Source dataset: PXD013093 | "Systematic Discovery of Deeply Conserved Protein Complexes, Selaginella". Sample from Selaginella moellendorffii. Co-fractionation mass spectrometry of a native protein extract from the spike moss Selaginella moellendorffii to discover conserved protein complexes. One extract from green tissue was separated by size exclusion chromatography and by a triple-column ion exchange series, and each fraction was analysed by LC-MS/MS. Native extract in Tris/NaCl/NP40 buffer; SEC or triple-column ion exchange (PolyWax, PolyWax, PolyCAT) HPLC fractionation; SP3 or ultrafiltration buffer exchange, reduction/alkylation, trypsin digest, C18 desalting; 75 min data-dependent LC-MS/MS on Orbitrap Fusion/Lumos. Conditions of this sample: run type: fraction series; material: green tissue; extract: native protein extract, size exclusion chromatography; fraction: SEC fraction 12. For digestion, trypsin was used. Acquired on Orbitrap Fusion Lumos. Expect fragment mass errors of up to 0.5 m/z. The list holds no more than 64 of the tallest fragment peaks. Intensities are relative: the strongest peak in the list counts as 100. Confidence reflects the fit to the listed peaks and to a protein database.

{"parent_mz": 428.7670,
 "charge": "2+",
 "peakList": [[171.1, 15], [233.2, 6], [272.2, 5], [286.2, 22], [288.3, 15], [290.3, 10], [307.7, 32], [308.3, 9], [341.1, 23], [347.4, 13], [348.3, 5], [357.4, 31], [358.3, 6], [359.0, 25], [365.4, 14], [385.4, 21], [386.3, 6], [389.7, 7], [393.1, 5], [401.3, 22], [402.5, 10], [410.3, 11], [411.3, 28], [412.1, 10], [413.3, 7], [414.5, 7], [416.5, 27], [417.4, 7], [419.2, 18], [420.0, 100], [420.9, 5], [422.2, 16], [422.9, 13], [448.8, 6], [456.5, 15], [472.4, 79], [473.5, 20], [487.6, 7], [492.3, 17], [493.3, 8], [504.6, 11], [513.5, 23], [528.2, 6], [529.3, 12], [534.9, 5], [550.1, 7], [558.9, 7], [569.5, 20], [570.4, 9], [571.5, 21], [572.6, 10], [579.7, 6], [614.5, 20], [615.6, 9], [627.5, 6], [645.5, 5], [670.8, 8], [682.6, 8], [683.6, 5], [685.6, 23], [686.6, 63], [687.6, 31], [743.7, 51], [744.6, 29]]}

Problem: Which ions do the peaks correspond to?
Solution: [(288.3, "y2"), (401.3, "y3"), (472.4, "y4"), (571.5, "y5"), (686.6, "y6"), (743.7, "y7"), (171.1, "b2"), (286.2, "b3"), (385.4, "b4"), (456.5, "b5"), (569.5, "b6"), (682.6, "b7"), (420.0, "precursor-H2O^2"), (386.3, "b4 isotope"), (473.5, "y4 isotope"), (570.4, "b6 isotope"), (572.6, "y5 isotope"), (687.6, "y6 isotope"), (744.6, "y7 isotope")]

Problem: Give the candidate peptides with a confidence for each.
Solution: IGDVALLR (secure)

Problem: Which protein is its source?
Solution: Peptidase M1 leukotriene A4 hydrolase/aminopeptidase C-terminal domain-containing protein (SELMODRAFT_439355, D8R3U3), residues 662 to 669; number of other genes with the same peptide: 3.

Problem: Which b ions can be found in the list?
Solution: b2, b3, b4, b5, b6 and b7.

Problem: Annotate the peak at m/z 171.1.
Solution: m/z 171.1: b2, the first 2 residues (IG), charge 1+.